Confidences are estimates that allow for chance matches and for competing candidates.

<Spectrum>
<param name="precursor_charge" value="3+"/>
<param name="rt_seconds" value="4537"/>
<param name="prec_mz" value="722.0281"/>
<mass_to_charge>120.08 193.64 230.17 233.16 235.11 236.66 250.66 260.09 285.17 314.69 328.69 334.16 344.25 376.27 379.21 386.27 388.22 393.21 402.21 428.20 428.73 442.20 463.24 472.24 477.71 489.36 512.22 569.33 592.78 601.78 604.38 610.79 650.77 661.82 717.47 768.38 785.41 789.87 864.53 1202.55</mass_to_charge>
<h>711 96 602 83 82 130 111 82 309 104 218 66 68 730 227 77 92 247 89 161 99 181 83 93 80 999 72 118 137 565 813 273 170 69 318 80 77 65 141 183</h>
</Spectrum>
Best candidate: [+229.1629]-RNS[+79.9663]SEASSGDFLDLK[+229.1629] - 98%
PTMs: a TMT 6/10/11-plex tag on the N-terminus, phosphorylation on S3 and a TMT 6/10/11-plex tag on K15 | Elemental formula: C83[13C]8H149N22[15N]2O34P | Calculated monoisotopic mass: 2163.0615 Da | Cleavages seen: 10 of 14 | From protein: Jupiter microtubule associated homolog 1 (JPT1, Q9UK76) | Protein positions: 85-99 | Measured neutral mass: 2163.062 Da | Residues whose order the peaks leave open: S4-E5, S7-D10
Matched peaks:
imm(F) 120.08
b1++ 193.64
intact tag 230.17
b2++ 250.66
SGD internal 260.09
b3-H3PO4++ 285.17
b4-H3PO4++ 328.69
b3++ 334.16
y1+ 376.27
b1+ 386.27
b5-H3PO4++ 393.21
b6-H3PO4++ 428.73
b5++ 442.20
b7-H3PO4++ 472.24
b6++ 477.71
y2+ 489.36
b7-H2O++ 512.22
b3-H3PO4+ 569.33
b10-H3PO4++ 601.78
y3+ 604.38
b10++ 650.77
y4+ 717.47
b5-H3PO4+ 785.41
y5+ 864.53
b10-H3PO4+ 1202.55

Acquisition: Sample: Homo sapiens. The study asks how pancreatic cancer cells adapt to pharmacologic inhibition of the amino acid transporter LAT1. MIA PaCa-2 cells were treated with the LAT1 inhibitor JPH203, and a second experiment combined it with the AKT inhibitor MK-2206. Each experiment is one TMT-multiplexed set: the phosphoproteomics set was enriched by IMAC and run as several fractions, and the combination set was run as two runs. The protease here was trypsin. Instrument = Q Exactive.